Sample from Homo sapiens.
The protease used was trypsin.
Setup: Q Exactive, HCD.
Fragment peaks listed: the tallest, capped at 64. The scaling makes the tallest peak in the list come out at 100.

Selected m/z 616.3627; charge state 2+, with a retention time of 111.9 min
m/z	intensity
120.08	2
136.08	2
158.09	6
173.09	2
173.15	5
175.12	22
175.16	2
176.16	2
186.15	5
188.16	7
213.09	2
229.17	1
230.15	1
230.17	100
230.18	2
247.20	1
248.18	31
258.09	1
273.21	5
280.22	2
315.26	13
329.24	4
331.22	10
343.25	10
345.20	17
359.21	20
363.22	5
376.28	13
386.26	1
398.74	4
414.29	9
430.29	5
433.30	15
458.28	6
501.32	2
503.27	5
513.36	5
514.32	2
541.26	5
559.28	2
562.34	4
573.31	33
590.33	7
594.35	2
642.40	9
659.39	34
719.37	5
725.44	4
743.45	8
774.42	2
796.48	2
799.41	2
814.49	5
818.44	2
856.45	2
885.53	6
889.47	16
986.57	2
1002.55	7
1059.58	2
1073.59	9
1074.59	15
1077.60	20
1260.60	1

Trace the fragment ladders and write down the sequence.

The neutral mass calculated from the precursor m/z 616.3627 and charge 2+ is 1230.711 Da.

y ions in order from the C-terminus, measured from water plus a proton (19.018):
y1 175.12: +156.10 = R
y? 590.33: +415.21 = an unassigned stretch
y? 719.37: +129.04 = E
y? 818.44: +99.07 = V
y? 889.47: +71.03 = A
What remains between the final y ion and the whole peptide (MH+)? 342.25 = L/I with the terminal +229.16

b series, N-terminal end first, starting from the mass of a proton (1.007):
b1 343.25: +342.24 = L/I with the terminal +229.16
b2 414.29: +71.04 = A
b3 513.36: +99.07 = V
b4 642.40: +129.04 = E
b5 743.45: +101.05 = T
b6 814.49: +71.04 = A
b7 885.53: +71.04 = A
b8 986.57: +101.04 = T
Final b -> MH+ less water: 227.14 = a gap (could be A + R, or L/I + N, or Q + V, in either order)

b 986.57 plus y 175.12 differs from the neutral mass plus two protons by 71.04 = A

The sequence assigned to this spectrum is [+229.1629]-IAVETAATAR, and its computed mass is 1230.713 Da. These steps cannot tell L from I.

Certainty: 99%
Explained peaks: y(1) +R (175.12), y(6) (590.33), y(7) +E (719.37), y(8) +V (818.44), y(9) +A (889.47), b(1) +[+229.1629]-I (343.25), b(2) +A (414.29), b(3) +V (513.36), b(4) +E (642.40), b(5) +T (743.45), b(6) +A (814.49), b(7) +A (885.53), b(8) +T (986.57), y(1)-NH3 (158.09), b(5)-H2O (725.44), b(6)-H2O (796.48), a(1) (315.26), whole tag (230.17)
Probably co-isolated: [+229.1629]-DIDPEGK[+229.1629], charge 2, m/z 616.35; its peaks: y(1) (376.28), y(2) (433.30), b(2) (458.28), y(3) (562.34), b(3) (573.31), y(4) (659.39), y(5) (774.42), b(5) (799.41)